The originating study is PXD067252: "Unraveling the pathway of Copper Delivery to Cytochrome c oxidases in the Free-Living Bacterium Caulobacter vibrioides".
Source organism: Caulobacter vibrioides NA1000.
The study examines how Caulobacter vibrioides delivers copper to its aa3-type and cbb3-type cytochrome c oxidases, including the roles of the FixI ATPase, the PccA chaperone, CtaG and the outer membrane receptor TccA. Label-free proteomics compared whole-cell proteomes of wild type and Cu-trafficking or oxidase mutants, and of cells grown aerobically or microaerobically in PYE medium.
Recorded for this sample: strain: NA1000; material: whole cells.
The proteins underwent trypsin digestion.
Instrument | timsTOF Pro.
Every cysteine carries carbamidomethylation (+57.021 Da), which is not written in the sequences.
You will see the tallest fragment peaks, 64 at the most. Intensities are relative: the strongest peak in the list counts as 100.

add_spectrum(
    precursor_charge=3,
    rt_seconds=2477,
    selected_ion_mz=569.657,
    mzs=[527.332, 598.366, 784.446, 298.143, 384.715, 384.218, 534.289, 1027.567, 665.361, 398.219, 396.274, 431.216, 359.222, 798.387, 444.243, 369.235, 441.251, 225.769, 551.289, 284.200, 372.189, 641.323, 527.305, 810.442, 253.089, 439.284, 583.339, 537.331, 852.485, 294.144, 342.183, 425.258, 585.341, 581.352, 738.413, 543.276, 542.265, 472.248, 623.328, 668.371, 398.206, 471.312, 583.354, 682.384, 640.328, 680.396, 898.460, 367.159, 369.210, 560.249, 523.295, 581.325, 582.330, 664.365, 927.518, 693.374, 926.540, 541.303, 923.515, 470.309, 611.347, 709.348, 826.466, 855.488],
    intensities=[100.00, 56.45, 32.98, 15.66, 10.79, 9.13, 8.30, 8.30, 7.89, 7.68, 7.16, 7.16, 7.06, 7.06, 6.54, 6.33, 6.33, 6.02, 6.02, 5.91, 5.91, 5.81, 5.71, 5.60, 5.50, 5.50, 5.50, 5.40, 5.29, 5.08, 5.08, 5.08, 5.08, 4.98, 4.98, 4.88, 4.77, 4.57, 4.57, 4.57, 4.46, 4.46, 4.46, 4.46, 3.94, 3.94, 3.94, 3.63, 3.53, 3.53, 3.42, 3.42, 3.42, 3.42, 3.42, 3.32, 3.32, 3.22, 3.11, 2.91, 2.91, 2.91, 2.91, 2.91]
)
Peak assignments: 470.31 y4 | 527.33 y5 | 598.37 y6 | 784.45 y7 | 855.49 y8 | 1027.57 y10 | 284.20 b3 | 581.33 b6 | 680.40 b7 | 852.49 b9 | 923.52 b10 | 581.35 y6-NH3 | 384.22 y7-NH3++
Sequence: VIAPAEVTAAWAGPVVR
Probability: 99%
Competing matches: nothing close
Mods: none; Monoisotopic mass: 1705.9515 Da; Intensity explained: 47%; Backbone bonds with an ion: 8 of 16; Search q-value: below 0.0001